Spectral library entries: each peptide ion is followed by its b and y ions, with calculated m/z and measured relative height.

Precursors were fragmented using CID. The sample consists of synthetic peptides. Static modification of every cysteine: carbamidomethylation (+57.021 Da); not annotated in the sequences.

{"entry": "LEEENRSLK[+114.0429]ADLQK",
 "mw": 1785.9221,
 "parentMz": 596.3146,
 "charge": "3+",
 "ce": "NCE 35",
 "mz_array": [243.13, 372.18, 388.26, 408.73, 486.24, 503.28, 574.32, 586.84, 607.31, 642.83, 643.86, 700.34, 708.38, 772.90, 816.46, 820.92, 837.43, 971.48],
 "intensity_array": [8, 1, 3, 2, 1, 2, 7, 2, 2, 1, 8, 5, 10, 100, 4, 2, 10, 3],
 "assignment": ["b2", "b3", "y3", "y6^2", "b8^2", "y4", "y5", "y9^2", "b9^2", "b10^2", "y10^2", "b11^2", "y11^2", "y12^2", "y6", "b13^2", "y13^2", "b8"]}

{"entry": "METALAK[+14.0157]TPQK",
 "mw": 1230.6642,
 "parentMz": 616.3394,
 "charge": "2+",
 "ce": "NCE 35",
 "mz_array": [261.09, 275.17, 343.71, 362.14, 372.22, 400.26, 430.73, 433.18, 435.77, 473.27, 486.30, 543.29, 546.26, 550.82, 686.42, 759.41, 799.50, 860.45, 870.54, 957.51, 971.59, 1085.57, 1100.63],
 "intensity_array": [15, 3, 12, 14, 33, 3, 2, 13, 9, 27, 100, 5, 12, 14, 83, 4, 42, 47, 25, 2, 37, 38, 3],
 "assignment": ["b2", "y2", "y6^2", "b3", "y3", "y7^2", "b8^2", "b4", "y8^2", "y4", "y9^2", "b10^2", "b5", "y10^2", "y6", "b7", "y7", "b8", "y8", "b9", "y9", "b10", "y10"]}

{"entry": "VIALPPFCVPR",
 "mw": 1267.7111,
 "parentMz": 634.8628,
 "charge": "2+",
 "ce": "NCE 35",
 "mz_array": [213.16, 272.17, 284.20, 397.28, 436.73, 493.27, 494.33, 528.79, 775.39, 872.44, 985.53, 997.55, 1056.57],
 "intensity_array": [8, 1, 24, 28, 34, 6, 2, 5, 3, 100, 3, 2, 6],
 "assignment": ["b2", "y2", "b3", "b4", "y7^2", "y8^2", "b5", "y9^2", "y6", "y7", "y8", "b9", "y9"]}

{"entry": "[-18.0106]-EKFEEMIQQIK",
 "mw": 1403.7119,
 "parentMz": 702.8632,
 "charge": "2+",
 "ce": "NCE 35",
 "mz_array": [240.13, 260.20, 315.20, 323.15, 387.20, 388.26, 445.24, 509.77, 516.31, 573.27, 583.30, 629.40, 645.29, 647.35, 760.44, 776.33, 889.48, 1017.47, 1018.52, 1145.53, 1165.59, 1258.61],
 "intensity_array": [13, 11, 1, 4, 16, 14, 2, 2, 57, 8, 6, 71, 21, 8, 81, 22, 100, 13, 41, 13, 34, 20],
 "assignment": ["b2", "y2", "y5^2", "b5^2", "b3", "y3", "y7^2", "y8^2", "y4", "b9^2", "y9^2", "y5", "b5", "y10^2", "y6", "b6", "y7", "b8", "y8", "b9", "y9", "b10"]}

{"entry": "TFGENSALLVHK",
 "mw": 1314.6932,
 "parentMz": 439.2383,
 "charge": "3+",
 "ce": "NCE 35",
 "mz_array": [249.12, 496.32, 534.30, 607.83, 609.41],
 "intensity_array": [9, 1, 100, 8, 2],
 "assignment": ["b2", "y4", "y10^2", "y11^2", "y5"]}

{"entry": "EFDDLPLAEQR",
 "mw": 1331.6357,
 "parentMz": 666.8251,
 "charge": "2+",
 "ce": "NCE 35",
 "mz_array": [303.18, 413.74, 432.22, 471.26, 503.26, 507.17, 602.30, 616.34, 620.26, 713.39, 826.48, 830.39, 901.43, 941.51, 1030.47, 1056.53],
 "intensity_array": [5, 2, 11, 1, 11, 2, 22, 4, 22, 100, 6, 2, 3, 4, 2, 6],
 "assignment": ["y2", "y7^2", "y3", "y8^2", "y4", "b4", "y10^2", "y5", "b5", "y6", "y7", "b7", "b8", "y8", "b9", "y9"]}

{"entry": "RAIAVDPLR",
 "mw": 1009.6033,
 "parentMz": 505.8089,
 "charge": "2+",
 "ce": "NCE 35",
 "mz_array": [175.12, 385.26, 626.36, 836.50, 854.51],
 "intensity_array": [5, 91, 100, 3, 2],
 "assignment": ["y1", "y3", "b6", "b8", "y8"]}

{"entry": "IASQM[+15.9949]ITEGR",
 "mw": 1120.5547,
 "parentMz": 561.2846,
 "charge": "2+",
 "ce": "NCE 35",
 "mz_array": [175.12, 185.13, 232.14, 272.16, 361.18, 400.22, 425.71, 462.23, 469.22, 504.74, 547.25, 575.31, 660.34, 722.35, 761.39, 850.41, 890.43, 937.44, 947.45, 1008.48],
 "intensity_array": [1, 8, 20, 3, 20, 3, 9, 50, 100, 18, 8, 33, 13, 44, 4, 10, 10, 46, 2, 9],
 "assignment": ["y1", "b2", "y2", "b3", "y3", "b4", "y7^2", "y4", "y8^2", "y9^2", "b5", "y5", "b6", "y6", "b7", "y7", "b8", "y8", "b9", "y9"]}

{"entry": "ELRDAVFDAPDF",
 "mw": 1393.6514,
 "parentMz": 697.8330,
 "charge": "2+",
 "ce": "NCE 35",
 "mz_array": [281.11, 342.69, 378.17, 399.24, 449.20, 473.74, 509.25, 557.78, 564.23, 585.30, 615.29, 633.31, 684.37, 711.30, 810.37, 831.44, 881.40, 946.46, 1017.50, 1152.53, 1229.58],
 "intensity_array": [4, 1, 68, 3, 20, 1, 5, 5, 10, 6, 11, 3, 23, 14, 4, 21, 1, 27, 100, 2, 2],
 "assignment": ["y2", "b6^2", "y3", "b3", "y4", "b8^2", "b9^2", "b10^2", "y5", "b5", "b11^2", "y11^2", "b6", "y6", "y7", "b7", "y8", "b8", "b9", "y10", "b11"]}

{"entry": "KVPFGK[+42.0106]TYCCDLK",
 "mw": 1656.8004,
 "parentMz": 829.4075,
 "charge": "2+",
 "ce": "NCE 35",
 "mz_array": [260.20, 472.29, 535.25, 667.30, 695.29, 699.42, 715.83, 756.35, 765.36, 800.47, 858.35, 959.40, 963.53, 1129.50, 1186.52, 1333.59, 1398.62, 1430.64, 1511.70, 1529.71],
 "intensity_array": [3, 4, 1, 2, 2, 3, 100, 1, 17, 1, 4, 8, 1, 2, 9, 2, 9, 15, 2, 1],
 "assignment": ["y2", "b4", "y4", "y10^2", "y5", "b6", "y11^2", "b12^2", "y12^2", "b7", "y6", "y7", "b8", "y8", "y9", "y10", "b11", "y11", "b12", "y12"]}